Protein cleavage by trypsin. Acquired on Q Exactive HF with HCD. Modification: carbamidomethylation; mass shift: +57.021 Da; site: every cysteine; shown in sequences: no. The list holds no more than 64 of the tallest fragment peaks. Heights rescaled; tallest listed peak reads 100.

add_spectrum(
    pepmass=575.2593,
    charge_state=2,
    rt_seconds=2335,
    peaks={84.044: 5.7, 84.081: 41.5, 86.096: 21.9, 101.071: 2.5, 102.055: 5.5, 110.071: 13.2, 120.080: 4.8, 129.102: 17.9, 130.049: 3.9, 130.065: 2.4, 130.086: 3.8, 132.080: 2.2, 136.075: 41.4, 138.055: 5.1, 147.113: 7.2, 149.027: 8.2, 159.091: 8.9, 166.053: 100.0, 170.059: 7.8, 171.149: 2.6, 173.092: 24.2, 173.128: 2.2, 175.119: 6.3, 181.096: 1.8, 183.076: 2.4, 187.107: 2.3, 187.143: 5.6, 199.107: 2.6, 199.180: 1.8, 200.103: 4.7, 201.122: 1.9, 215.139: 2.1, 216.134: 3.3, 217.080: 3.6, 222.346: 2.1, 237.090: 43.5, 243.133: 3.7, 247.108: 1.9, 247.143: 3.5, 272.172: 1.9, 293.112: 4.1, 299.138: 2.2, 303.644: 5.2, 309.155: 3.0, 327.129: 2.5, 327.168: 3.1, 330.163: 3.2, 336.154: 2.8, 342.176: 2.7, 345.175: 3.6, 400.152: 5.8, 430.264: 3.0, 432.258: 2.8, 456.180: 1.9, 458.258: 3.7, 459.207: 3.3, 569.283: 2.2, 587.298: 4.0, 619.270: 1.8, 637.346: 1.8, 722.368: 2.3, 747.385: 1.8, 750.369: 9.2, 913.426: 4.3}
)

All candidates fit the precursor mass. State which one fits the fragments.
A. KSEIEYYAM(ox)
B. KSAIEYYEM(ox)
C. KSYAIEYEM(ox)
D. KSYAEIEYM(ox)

Option A, KSEIEYYAM(ox).

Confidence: 99%
Ions assigned:
84.044,Imm-E-H2O
84.081,Imm-K-NH3
86.096,Imm-L/I
102.055,Imm-E
136.075,Imm-Y
166.053,y1
173.092,y2-CH4SO
199.107,b2-NH3
215.139,int EI-CO
216.134,b2
217.080,int SE
237.090,y2
243.133,int EI
293.112,int EY
327.168,b3-H2O
330.163,int SEI
336.154,y3-CH4SO
345.175,b3
400.152,y3
430.264,a4
458.258,b4
459.207,int SEIE
587.298,b5
722.368,a6
750.369,b6
913.426,b7